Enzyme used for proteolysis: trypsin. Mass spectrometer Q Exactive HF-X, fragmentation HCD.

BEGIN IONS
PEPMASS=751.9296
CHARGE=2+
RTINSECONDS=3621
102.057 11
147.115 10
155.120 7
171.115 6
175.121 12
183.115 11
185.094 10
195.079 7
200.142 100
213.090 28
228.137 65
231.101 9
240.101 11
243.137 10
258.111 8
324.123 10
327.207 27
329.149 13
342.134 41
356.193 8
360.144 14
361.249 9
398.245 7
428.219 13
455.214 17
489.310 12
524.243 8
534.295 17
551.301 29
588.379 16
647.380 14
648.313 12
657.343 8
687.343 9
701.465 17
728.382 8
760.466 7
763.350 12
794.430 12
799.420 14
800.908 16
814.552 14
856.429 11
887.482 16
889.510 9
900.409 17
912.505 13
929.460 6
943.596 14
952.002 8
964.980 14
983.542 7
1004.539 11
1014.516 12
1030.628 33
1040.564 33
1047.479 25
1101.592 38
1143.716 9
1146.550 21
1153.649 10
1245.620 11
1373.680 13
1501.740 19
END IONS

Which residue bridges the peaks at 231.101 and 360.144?
A residue mass of 129.043, that of glutamate (E), matches the observed gap of 129.043.

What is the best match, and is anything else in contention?
ETELSELLVQTIK
Match confidence: 0.99

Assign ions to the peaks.
ion	m/z
a1	102.057
y1	147.115
b2-H2O	213.090
b2	231.101
b3-H2O	342.134
b3	360.144
y3	361.249
y4	489.310
y5	588.379
y6	701.465
y7	814.552
y8	943.596
y9	1030.628
y10	1143.716
Probable second peptide in the scan: SYGIHVAALAGLPDELITNATK (3+, m/z 752.08): y5 534.295, y6 647.380, b6 657.343, b7 728.382, y7 760.466, b8 799.420, y8 889.510, b9 912.505, b10 983.542, y9 1004.539, b11 1040.564, y10 1101.592, b12 1153.649